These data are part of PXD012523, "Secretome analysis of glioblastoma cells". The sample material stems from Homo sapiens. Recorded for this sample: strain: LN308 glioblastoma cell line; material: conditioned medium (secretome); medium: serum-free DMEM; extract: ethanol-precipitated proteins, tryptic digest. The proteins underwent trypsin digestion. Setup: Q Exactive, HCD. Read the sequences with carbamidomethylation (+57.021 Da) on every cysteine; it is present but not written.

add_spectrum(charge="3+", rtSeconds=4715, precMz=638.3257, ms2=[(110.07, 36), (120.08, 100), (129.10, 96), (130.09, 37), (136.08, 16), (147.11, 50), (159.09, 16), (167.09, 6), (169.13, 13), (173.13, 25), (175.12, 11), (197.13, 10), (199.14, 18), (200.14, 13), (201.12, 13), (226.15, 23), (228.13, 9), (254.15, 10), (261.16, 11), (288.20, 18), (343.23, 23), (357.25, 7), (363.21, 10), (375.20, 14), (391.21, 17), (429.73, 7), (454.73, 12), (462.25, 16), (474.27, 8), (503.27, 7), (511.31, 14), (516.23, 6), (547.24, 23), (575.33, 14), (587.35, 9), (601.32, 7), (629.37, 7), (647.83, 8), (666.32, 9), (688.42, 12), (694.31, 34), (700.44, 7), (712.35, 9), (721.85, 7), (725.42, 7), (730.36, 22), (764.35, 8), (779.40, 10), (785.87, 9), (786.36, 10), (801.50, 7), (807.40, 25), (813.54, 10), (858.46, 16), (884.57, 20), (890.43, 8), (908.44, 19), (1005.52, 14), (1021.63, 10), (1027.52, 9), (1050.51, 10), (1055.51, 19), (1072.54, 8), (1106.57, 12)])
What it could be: {"(+26.02)-RGFCFITFKEEEPVK": "75%"}
Neutral mass: 1911.955 Da
Peak identities: 147.11: y1 +K | 343.23: y3 +PV | 601.32: y5 +EE | 730.36: y6 +E | 858.46: y7 +K | 429.73: y7++ | 1005.52: y8 +F | 503.27: y8++ | 1106.57: y9 +T | 547.24: b4 | 694.31: b5 +F | 807.40: b6 +I | 908.44: b7 +T | 454.73: b7++ | 1055.51: b8 +F | 785.87: b12++ | 129.10: y1-H2O | 130.09: y1-NH3 | 712.35: y6-H2O | 890.43: b7-H2O | 647.83: b10-H2O++ | 666.32: a5 | 779.40: a6 | 1027.52: a8 | 169.13: int PV-CO | 197.13: int PV | 516.23: int KEEE | 120.08: imm F